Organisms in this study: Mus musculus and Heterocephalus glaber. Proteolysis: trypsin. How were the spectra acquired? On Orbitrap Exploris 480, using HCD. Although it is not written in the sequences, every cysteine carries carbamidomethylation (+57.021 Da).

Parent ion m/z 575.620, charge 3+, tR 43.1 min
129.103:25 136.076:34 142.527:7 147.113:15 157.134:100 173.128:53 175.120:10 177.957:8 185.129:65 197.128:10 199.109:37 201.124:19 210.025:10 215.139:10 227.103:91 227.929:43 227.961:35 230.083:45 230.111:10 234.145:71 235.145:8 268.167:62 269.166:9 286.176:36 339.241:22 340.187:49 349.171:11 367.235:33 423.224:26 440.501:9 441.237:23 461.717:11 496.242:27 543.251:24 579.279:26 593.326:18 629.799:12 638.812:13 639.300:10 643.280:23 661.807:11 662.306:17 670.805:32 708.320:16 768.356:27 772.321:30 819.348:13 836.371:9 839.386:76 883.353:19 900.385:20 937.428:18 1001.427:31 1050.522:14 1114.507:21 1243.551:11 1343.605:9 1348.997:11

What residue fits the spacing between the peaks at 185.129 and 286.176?
The gap equals 101.047 and corresponds to threonine (T), which has a residue mass of 101.048.

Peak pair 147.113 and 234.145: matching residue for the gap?
For a gap of 87.032, the match is serine (S), with residue mass 87.032.

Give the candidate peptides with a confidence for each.
ALTVPELTQQ[Deamidated]M[Oxidation]FDSK (prob. 0.98)

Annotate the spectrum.
129.103 → y1-H2O
147.113 → y1
157.134 → a2
173.128 → int TV-CO
185.129 → b2
197.128 → int VP
199.109 → int PE-CO
201.124 → int TV
215.139 → int LT
227.103 → int PE
234.145 → y2
268.167 → b3-H2O
286.176 → b3
340.187 → int PEL
349.171 → y3
367.235 → b4-H2O
441.237 → int PELT
496.242 → y4
579.279 → y5-CH4SO
593.326 → b6-H2O
638.812 → y11-CH4SO(2+)
643.280 → y5
661.807 → y11-H2O(2+)
662.306 → y11-H2O(2+)+i
670.805 → y11(2+)
708.320 → y6-CH4SO
772.321 → y6
883.353 → y7-NH3
900.385 → y7
937.428 → y8-CH4SO
1001.427 → y8
1114.507 → y9
1243.551 → y10